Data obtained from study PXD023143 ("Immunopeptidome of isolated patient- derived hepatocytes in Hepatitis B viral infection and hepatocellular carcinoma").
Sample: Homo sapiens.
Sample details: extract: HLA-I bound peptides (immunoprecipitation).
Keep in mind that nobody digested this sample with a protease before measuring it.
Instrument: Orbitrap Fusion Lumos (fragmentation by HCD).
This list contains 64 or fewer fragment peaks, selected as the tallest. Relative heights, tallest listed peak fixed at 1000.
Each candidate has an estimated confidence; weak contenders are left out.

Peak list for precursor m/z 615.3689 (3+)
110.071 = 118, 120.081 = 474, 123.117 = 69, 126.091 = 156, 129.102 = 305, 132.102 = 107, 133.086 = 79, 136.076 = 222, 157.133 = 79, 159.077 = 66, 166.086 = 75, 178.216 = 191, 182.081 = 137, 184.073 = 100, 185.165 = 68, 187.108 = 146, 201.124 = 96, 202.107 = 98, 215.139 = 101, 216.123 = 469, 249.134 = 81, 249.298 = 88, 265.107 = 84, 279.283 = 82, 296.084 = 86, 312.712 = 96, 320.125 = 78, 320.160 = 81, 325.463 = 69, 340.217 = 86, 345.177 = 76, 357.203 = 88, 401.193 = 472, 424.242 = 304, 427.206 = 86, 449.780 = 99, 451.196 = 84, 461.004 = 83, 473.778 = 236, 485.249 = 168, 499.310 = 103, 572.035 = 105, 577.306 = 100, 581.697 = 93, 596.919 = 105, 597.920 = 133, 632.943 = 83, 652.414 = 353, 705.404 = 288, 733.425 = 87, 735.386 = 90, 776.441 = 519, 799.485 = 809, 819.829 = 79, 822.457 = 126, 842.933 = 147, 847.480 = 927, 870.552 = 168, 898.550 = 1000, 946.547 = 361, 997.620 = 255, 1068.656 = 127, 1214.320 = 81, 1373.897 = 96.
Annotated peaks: 120.081 (imm(F)), 320.160 (y(3)), 424.242 (y(8)²⁺), 449.780 (b(8)²⁺), 473.778 (y(9)²⁺), 499.310 (b(9)²⁺), 577.306 (y(5)), 652.414 (b(6)), 705.404 (y(6)), 776.441 (y(7)), 799.485 (b(7)), 847.480 (y(8)), 870.552 (a(8)), 898.550 (b(8)), 946.547 (y(9)), 997.620 (b(9)), 1068.656 (b(10))
Interpretation: [Acetyl]-ALLRGVFVVAAKRTPFG (99%)
PTMs: acetylation on the N-terminus
Monoisotopic mass: 1843.0832 Da
Matched intensity: 52%
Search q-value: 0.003
Species: Homo sapiens
Stretches of unproven order: A1-V6, R13-T14, P15-G17